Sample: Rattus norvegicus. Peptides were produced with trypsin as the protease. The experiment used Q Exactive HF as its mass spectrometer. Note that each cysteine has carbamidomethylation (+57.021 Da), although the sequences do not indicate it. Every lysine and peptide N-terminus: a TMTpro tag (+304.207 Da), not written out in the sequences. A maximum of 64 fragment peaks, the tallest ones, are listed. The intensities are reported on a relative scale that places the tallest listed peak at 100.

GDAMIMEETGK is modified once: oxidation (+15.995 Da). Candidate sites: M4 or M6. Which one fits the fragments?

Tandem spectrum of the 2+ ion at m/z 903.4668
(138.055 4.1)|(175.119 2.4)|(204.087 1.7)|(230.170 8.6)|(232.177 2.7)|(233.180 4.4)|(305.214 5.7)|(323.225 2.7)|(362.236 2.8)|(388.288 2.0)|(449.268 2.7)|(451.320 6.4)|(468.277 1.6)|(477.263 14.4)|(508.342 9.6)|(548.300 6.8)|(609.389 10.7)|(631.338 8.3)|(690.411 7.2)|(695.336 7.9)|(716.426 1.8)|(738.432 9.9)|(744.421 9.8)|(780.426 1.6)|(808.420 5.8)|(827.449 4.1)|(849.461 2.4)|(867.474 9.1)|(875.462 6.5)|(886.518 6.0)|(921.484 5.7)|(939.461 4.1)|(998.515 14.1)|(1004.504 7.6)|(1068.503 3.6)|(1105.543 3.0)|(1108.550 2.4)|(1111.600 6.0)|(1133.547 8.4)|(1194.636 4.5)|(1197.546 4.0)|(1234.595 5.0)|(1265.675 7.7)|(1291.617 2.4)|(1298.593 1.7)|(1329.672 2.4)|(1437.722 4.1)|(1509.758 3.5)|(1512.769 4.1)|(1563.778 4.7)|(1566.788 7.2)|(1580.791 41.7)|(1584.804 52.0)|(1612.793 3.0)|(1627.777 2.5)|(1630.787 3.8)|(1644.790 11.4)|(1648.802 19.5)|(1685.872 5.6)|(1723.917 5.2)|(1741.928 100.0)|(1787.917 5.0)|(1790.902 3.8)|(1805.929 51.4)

The evidence from b4 at 695.336, y6 at 998.515 and y7 at 1111.600 fits M4 and not M6. With the modification at M4, the peptide reads GDAM(+15.99)IMEETGK.

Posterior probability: 99%
Labelled peaks:
intact tag	305.214
b1	362.236
a2	449.268
y1	451.320
b2	477.263
y2	508.342
b3	548.300
y3	609.389
b4-CH4SO	631.338
b4	695.336
y4	738.432
b5-CH4SO	744.421
a5	780.426
b5	808.420
y5-H2O	849.461
y5	867.474
b6-CH4SO	875.462
b6	939.461
y6	998.515
b7-CH4SO	1004.504
b7	1068.503
y7	1111.600
b8-CH4SO	1133.547
y8-CH4SO	1194.636
b8	1197.546
b9-CH4SO	1234.595
y9-CH4SO	1265.675
b10-CH4SO	1291.617
b9	1298.593
y9	1329.672
prec	1805.929